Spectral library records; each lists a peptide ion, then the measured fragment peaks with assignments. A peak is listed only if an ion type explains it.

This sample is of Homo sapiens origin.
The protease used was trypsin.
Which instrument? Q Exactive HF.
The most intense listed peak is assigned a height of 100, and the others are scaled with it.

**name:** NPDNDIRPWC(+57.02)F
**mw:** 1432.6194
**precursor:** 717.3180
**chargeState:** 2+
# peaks
120.081 / 100 imm(F)
133.042 / 31 imm(C(cam))
159.091 / 31 imm(W)
166.086 / 18 y1
184.108 / 18 a2
195.076 / 30 b2-17
212.104 / 29 b2
308.106 / 11 y2-18
310.102 / 20 b3-17
326.115 / 44 y2
327.128 / 16 b3
442.154 / 13 PDND internal
609.248 / 33 y4
765.347 / 46 y5
825.377 / 12 b7
878.432 / 56 y6
993.451 / 21 y7
1107.500 / 41 y8
1222.515 / 34 y9
END
Est. probability: 0.99

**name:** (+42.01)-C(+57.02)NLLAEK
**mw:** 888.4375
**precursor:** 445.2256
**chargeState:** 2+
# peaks
84.044 / 4 imm(E-18)
84.081 / 15 imm(K-17)
86.097 / 100 imm(L/I)
87.055 / 5 imm(N)
102.055 / 5 imm(E)
129.102 / 26 y1-18
130.086 / 13 y1-17
147.112 / 25 y1
175.054 / 8 a1
258.144 / 13 y2-18
276.155 / 11 y2
299.081 / 3 b2-18
300.066 / 3 b2-17
314.170 / 3 LAE internal
317.091 / 6 b2
347.191 / 16 y3
430.173 / 5 b3
460.276 / 12 y4
573.360 / 8 y5
687.405 / 3 y6
END
Est. probability: 0.90